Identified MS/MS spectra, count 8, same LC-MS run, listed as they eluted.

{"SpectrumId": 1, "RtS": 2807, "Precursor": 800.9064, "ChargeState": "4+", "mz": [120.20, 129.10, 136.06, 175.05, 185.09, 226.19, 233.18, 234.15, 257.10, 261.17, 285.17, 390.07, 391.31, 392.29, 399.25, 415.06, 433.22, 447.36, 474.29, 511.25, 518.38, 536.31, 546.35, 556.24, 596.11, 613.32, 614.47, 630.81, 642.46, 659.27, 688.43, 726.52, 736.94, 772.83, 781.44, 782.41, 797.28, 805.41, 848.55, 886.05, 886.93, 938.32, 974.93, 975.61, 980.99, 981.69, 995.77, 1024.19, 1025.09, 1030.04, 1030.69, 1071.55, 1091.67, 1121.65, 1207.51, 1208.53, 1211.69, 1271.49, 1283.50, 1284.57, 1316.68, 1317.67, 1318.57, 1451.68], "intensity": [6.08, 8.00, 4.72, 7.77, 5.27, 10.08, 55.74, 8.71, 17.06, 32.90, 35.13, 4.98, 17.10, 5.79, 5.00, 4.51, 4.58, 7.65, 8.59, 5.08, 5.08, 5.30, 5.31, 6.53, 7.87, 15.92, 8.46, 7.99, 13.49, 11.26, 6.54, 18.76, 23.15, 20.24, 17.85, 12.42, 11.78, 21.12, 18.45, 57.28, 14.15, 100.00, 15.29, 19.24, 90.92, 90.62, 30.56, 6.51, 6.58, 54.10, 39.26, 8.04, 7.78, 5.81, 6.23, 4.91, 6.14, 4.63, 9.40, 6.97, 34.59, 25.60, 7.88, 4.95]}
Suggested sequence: IFEGVLESHAKPESPKPAPDWGSQGPFHR, confident
Elemental formula: C146H214N40O42; Error: +3.9 ppm; Order taken from the database: S8-K11, P12-K16, P17-A18, P19-D20, G22-Q24, P26-H28
Fragment assignments: y27(3+) 980.99 | y24(3+) 886.05 | a2 233.18 | y28(3+) 1030.04 | b2 261.17 | y18(2+) 995.77 | y22(3+) 805.41 | b21(3+) 772.83 | y13(2+) 726.52 | y14-H2O(2+) 781.44 | y5 613.32 | y27-H2O(3+) 974.93 | y11(2+) 642.46 | b6 659.27 | y11 1283.50 | y5+i 614.47 | y9 1071.55 | y1 175.05 | b4 447.36 | y11+i 1284.57 | y4 556.24 | b11 1211.69 | Imm-F 120.20 | b5 546.35 | y9(2+) 536.31 | a5 518.38 | b3 390.07 | y13 1451.68 | y23(2+) 1271.49

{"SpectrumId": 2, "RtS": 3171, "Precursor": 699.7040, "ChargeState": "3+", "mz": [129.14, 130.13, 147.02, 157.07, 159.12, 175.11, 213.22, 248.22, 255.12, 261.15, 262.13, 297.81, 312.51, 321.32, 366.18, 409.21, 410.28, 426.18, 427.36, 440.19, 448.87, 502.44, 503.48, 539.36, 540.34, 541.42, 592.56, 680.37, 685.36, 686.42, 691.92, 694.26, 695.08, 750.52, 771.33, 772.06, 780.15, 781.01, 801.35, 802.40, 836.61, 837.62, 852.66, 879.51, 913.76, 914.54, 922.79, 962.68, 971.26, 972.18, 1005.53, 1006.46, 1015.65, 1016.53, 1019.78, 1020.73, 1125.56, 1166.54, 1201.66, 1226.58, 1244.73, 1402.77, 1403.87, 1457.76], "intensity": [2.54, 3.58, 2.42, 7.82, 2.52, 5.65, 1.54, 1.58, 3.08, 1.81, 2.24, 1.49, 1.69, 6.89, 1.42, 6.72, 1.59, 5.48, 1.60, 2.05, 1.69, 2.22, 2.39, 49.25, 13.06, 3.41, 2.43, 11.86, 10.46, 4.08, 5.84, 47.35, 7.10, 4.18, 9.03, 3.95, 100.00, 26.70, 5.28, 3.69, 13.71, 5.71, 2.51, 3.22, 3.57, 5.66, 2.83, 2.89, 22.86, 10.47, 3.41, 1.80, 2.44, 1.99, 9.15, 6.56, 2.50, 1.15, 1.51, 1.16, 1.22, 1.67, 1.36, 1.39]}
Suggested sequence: RPGSSRPASWTLFDLPGPR, confident
Elemental formula: C94H145N29O26; Error: -0.7 ppm; Order taken from the database: P2-R6, A8-S9, F13-D14, P16-P18
Fragment assignments: b14(2+) 780.15 | y5 539.36 | y18(2+) 971.26 | b15(2+) 836.61 | y5+i 540.34 | y12(2+) 680.37 | b14-NH3(2+) or b14-H2O(2+) 771.33 | y1-H2O 157.07 | b6(2+) 321.32 | y4-NH3 409.21 | y8 914.54 | y1 175.11 | y4 426.18 | y7 801.35 | b9-NH3 879.51 | y2-NH3 255.12 | a1 129.14 | Imm-W 159.12 | y9 1015.65 | y9+i 1016.53 | y4+i 427.36 | y4-NH3+i 410.28 | y10 1201.66

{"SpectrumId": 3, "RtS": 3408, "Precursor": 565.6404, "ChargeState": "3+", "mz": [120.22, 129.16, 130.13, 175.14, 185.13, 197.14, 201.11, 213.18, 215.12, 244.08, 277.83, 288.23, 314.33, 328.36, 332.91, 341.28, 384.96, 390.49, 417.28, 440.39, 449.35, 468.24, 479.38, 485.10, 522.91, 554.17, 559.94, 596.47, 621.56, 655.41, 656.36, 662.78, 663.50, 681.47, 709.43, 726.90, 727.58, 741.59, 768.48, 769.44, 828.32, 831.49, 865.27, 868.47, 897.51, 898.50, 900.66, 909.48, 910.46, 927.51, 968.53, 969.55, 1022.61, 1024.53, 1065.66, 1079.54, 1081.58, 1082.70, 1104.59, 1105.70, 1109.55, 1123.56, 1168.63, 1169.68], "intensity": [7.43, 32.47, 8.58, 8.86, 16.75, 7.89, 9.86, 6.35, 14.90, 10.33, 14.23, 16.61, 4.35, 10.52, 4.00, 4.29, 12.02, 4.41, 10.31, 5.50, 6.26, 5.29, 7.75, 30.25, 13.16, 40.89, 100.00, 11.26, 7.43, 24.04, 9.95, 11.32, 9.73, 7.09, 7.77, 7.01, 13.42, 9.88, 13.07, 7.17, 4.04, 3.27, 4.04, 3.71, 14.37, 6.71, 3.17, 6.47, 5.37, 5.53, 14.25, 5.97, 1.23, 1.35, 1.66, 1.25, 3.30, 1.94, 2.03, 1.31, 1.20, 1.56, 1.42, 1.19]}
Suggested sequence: ELKDQIAELTHELR, confident
Elemental formula: C73H123N21O25; Error: -0.3 ppm; Order taken from the database: none
Fragment assignments: parent-H2O(3+) 559.94 | y4 554.17 | y8(2+) or y12(3+) 485.10 | y5 655.41 | y2 288.23 | a2 215.12 | y7 897.51 | y8 968.53 | y4(2+) 277.83 | y13(3+) 522.91 | y6 768.48 | y6(2+) 384.96 | y11(2+) 662.78 | y10-H2O(2+) or b5-H2O 596.47 | y5(2+) 328.36 | b4(2+) 244.08 | y3 417.28 | y5+i 656.36 | y1 175.14 | b6-H2O 709.43 | y6+i 769.44 | y12(2+) 726.90 | y7+i 898.50 | b8-H2O 909.48 | y7(2+) 449.35 | y8+i 969.55 | b8 927.51 | y7-H2O(2+) 440.39 | b4-H2O 468.24 | y9 1081.58 | y9+i 1082.70

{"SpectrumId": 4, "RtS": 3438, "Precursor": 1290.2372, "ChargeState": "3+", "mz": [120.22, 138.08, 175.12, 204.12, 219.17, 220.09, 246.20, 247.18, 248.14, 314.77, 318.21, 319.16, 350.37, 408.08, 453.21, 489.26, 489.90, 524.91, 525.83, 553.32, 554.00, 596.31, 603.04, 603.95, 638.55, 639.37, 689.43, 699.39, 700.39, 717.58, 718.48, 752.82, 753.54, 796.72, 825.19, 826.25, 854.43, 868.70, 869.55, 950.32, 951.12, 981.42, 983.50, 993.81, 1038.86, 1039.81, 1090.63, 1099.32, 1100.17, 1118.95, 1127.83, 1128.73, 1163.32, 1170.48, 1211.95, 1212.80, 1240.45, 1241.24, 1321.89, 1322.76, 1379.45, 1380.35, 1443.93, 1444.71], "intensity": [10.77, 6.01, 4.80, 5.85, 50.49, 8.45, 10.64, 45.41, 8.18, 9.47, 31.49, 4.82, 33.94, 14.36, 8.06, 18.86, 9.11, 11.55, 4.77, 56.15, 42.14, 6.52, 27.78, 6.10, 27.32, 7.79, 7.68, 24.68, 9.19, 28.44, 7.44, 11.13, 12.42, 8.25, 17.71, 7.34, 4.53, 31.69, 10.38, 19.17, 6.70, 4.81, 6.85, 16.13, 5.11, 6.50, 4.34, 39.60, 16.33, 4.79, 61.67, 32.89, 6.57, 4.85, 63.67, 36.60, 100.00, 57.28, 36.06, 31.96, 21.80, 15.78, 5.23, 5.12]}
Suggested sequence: FVAYDEEEEDYGPAGPNSYSGSAGTAVGAYDAPREAR, confident
Elemental formula: C167H238N44O63; Error: +3.2 ppm; Order taken from the database: F1-V2, Y4-D5, P16-N17, G24-T25, P33-E35
Fragment assignments: y26(2+) 1240.45 | y25(2+) 1211.95 | y23(2+) 1127.83 | y10(2+) 553.32 | a2 219.17 | b2 247.18 | y22(2+) 1099.32 | y27(2+) 1321.89 | y6(2+) 350.37 | y18(2+) 868.70 | b3 318.21 | y14(2+) 717.58 | y11(2+) 603.04 | y12(2+) 638.55 | y6 699.39 | y28(2+) 1379.45 | y19(2+) 950.32 | y8(2+) 489.26 | y17(2+) 825.19 | y20(2+) 993.81 | y7(2+) 408.08 | y9(2+) 524.91 | y15(2+) 752.82 | Imm-F 120.22 | y2 246.20 | y5(2+) 314.77 | y6+i 700.39 | y16(2+) 796.72 | a4 453.21 | b8 983.50 | y24(2+) 1163.32 | b5 596.31 | y29(2+) 1443.93 | y1 175.12 | b7 854.43

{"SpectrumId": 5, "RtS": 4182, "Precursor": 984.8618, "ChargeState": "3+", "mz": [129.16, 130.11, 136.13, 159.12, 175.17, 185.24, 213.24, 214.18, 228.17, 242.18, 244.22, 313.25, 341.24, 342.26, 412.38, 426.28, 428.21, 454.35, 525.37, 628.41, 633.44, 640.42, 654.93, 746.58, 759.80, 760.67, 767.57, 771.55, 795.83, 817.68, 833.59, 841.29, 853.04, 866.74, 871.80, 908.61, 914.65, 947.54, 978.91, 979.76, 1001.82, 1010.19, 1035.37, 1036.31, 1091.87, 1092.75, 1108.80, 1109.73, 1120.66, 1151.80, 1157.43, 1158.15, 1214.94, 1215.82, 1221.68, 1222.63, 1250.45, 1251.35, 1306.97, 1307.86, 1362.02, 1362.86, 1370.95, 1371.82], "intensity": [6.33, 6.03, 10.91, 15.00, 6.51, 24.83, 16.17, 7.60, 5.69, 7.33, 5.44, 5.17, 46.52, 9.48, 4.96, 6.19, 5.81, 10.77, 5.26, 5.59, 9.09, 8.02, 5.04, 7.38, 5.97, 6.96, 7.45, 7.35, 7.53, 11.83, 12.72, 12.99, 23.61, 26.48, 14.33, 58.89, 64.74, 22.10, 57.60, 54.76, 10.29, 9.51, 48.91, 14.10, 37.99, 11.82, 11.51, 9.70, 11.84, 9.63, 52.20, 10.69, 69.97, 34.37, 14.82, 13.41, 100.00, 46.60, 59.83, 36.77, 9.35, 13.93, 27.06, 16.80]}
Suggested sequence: LVQLADMLLNHNRNVTSVTSLTTQQR, confident
Elemental formula: C124H214N40O41S; Error: +0.8 ppm; Order taken from the database: L9-H11, N14-V15, S17-V18, T22-Q25
Fragment assignments: y22(2+) 1250.45 | y21(2+) 1214.94 | y23(2+) 1306.97 | y20(2+) 1157.43 | y18(2+) 1035.37 | b3 341.24 | y19(2+) 1091.87 | y24(2+) 1370.95 | b15(2+) 866.74 | a2 185.24 | y15(2+) 853.04 | y25(3+) 947.54 | b2 213.24 | y11 1221.68 | y23(3+) 871.80 | b12 1362.86 | y11+i 1222.63 | y7 833.59 | y10 1120.66 | b4 454.35 | b21-H2O(2+) 1151.80 | b18(2+) 1010.19 | y5 633.44 | b6 640.42 | y14(2+) 795.83 | y6 746.58 | b7 771.55 | y1 175.17 | a4 426.28 | b13(2+) 759.80 | b5 525.37 | a3 313.25

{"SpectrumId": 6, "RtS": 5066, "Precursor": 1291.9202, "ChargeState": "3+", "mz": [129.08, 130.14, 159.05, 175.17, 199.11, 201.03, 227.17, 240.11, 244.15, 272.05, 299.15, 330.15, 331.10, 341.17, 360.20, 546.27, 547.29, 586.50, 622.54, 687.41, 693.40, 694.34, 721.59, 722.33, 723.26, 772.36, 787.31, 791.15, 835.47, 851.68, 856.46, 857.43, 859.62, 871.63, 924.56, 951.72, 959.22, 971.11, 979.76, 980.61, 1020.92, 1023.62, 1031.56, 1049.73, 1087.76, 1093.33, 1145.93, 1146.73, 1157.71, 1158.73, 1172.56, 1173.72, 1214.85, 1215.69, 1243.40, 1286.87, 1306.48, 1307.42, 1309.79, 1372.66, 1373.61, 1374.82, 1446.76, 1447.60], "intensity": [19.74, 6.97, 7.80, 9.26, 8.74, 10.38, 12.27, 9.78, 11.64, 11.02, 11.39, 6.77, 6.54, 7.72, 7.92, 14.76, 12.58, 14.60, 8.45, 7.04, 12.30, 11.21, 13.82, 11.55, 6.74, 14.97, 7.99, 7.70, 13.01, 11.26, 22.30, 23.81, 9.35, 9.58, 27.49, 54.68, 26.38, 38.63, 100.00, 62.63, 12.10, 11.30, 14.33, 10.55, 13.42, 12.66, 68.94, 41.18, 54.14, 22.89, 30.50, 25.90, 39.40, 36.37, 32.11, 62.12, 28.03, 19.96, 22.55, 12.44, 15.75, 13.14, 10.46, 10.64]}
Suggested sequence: ASAEAREGEEAAAEAEEKQPEEDFQCIVYFWQGR, probable
Elemental formula: C167H245N45O60S; Error: +4.2 ppm; Order taken from the database: A1-G8, E9-A12, K18-Q19, P20-D23, F24-V28, Q32-G33
Fragment assignments: b19(2+) 979.76 | b23(2+) or b32(3+) 1214.85 | b12 1172.56 | y15(2+) 959.22 | b12+i 1173.72 | y6 856.46 | b8 772.36 | y4 546.27 | b14 1372.66 | y5 693.40 | b15(2+) 722.33 | b17(2+) 851.68 | y11+i 1447.60 | y11 1446.76 | y1 175.17 | b13(2+) 622.54 | b16(2+) 787.31 | y3 360.20 | b4-H2O 341.17

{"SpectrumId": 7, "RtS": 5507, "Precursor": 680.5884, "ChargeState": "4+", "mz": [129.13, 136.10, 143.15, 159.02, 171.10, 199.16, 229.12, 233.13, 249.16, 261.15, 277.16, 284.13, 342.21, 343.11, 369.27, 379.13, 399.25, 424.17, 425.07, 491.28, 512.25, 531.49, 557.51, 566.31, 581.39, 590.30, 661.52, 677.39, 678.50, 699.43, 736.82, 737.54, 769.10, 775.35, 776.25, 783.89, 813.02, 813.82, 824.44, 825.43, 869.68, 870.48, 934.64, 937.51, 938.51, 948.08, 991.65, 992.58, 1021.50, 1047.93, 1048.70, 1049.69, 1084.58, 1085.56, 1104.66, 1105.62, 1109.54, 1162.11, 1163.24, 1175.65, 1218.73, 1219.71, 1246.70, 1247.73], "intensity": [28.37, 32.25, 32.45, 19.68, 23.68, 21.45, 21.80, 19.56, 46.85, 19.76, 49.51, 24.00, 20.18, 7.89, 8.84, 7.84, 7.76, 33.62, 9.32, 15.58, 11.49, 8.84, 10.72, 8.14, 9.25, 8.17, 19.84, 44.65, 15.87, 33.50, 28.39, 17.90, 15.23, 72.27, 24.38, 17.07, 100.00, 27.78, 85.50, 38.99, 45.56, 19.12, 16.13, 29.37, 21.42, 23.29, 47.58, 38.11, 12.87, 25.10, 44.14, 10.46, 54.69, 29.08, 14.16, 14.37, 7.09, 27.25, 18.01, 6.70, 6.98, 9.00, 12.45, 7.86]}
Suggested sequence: LGILDLLDEECKMPKGTDDTWAQK, probable
Elemental formula: C118H191N29O40S2; Error: +0.0 ppm; Order taken from the database: L1-G2, D8-M13, P14-K15, G16-K24
Fragment assignments: y21(3+) 813.02 | y20(3+) 775.35 | y17(2+) 991.65 | y15(2+) or y23(3+) 869.68 | y18(3+) 699.43 | a2 143.15 | y1-H2O 129.13 | y20(2+) 1162.11 | y18(2+) 1047.93 | b3 284.13 | b2 171.10 | y17(3+) 661.52 | Imm-W 159.02 | b13(2+) 737.54 | y19(2+) 1104.66 | y9 1021.50 | y11 1246.70 | b5 512.25 | a4 369.27 | y11+i 1247.73 | b4-H2O 379.13 | y21(2+) 1218.73

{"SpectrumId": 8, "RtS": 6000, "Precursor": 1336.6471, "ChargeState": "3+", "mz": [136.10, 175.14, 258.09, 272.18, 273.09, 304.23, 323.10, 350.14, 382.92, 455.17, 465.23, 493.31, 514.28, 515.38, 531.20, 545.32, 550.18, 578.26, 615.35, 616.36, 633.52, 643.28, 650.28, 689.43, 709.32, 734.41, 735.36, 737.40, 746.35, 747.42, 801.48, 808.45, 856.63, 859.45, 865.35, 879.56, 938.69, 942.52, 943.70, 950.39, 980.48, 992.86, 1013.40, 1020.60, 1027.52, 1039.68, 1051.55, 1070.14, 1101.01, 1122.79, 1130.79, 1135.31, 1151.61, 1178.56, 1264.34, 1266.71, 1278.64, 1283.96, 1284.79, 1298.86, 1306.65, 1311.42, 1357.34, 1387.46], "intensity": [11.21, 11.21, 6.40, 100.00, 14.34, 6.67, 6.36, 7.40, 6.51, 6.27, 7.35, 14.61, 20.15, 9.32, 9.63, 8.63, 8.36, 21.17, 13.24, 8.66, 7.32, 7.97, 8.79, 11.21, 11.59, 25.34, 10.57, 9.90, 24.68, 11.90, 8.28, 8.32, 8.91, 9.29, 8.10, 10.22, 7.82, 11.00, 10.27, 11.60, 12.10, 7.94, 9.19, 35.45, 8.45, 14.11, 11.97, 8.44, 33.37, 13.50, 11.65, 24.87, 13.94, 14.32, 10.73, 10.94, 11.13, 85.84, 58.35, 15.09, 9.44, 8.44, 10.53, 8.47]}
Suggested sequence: DLYDAMPGSPPQGLPPQPYPIATHGGSIQYIPFDDPR, probable
Elemental formula: C183H267N45O55S; Error: -0.1 ppm; Order taken from the database: D1-A5, P7-S9, P10-L14, P15-Q17, P18-Y19, P20-T23, H24-Y30, P32-D35
Fragment assignments: y2 272.18 | y23(2+) 1283.96 | y28(3+) 1020.60 | y31(3+) 1101.01 | y6 746.35 | b5 578.26 | y20(2+) 1122.79 | y6+i 747.42 | b9 950.39 | b6 709.32 | Imm-Y 136.10 | y1 175.14 | y7 859.45 | y14(2+) 801.48 | y18(2+) 992.86

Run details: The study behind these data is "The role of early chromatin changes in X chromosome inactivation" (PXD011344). Species sampled: Mus musculus. The sample: strain: TX1072 female embryonic stem cell line or derived clone; material: embryonic stem cell nuclear extract; extract: anti-FLAG immunoprecipitation, on-bead digest. Digestion: trypsin. Fragmentation: HCD; instrument: Orbitrap Fusion. Fragment masses are of low resolution, good to about 0.5 m/z.